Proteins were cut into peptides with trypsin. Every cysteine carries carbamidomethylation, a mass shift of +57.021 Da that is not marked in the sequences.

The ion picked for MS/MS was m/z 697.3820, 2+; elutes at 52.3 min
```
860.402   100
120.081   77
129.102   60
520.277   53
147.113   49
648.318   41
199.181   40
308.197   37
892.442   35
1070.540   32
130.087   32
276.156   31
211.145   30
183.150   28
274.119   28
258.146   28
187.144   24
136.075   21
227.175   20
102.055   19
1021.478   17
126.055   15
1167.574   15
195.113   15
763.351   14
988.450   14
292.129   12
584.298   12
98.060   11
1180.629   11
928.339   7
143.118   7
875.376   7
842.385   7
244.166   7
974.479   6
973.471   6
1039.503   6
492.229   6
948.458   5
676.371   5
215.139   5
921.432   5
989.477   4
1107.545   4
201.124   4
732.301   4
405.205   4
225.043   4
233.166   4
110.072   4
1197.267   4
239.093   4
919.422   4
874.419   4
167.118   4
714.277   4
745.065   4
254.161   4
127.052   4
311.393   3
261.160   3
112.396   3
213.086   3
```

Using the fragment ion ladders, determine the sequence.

The precursor ion (m/z 697.3820, charge 2+) has a neutral mass of 1392.749 Da.

y ions: C-terminus first, starting mass water plus a proton (19.018):
y1 147.113: +128.095 = K
y2 276.156: +129.043 = E
y3 405.205: +129.049 = E
y4 492.229: +87.024 = S
y? 648.318: +156.089 = a gap that fits R, or G + V (order open)
y? 763.351: +115.033 = perhaps D
y? 860.402: +97.051 = P
y? 973.471: +113.069 = L/I
y? 1070.540: +97.069 = P
y? 1167.574: +97.034 = P
Delta mass, final y ion to intact peptide (MH+): 226.18 = perhaps L/I + L/I

So far the sequence reads [gap 226.18]PPLP[gap 115.033][gap 156.089]SEEK, with masses in place of the unread parts. Any L could be I.

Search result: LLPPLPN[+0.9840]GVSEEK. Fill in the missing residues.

LL weighs 226.168, for the gap of 226.18.
N[+0.9840] weighs 115.027, for the gap of 115.033.
GV weighs 156.090, for the gap of 156.089.
Peptide mass: 1392.750 Da (calculated).

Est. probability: 0.99
Fragment annotation: y8+ = 860.402, y1-H2O+ = 129.102, PPLPN[+0.9840] internal = 520.277, y1+ = 147.113, y6+ = 648.318, a2+ = 199.181, LPP internal = 308.197, y10+ = 1070.540, y1-NH3+ = 130.087, y2+ = 276.156, LP internal = 211.145, LP-CO internal = 183.150, y2-H2O+ = 258.146, b2+ = 227.175, Imm-E = 102.055, y11+ = 1167.574, PP internal = 195.113, y7+ = 763.351, y11++ = 584.298, y8-H2O+ = 842.385, y9+ isotope = 974.479, y9+ = 973.471, y4+ = 492.229, y3+ = 405.205, PP-CO internal = 167.118, PN[+0.9840] internal = 213.086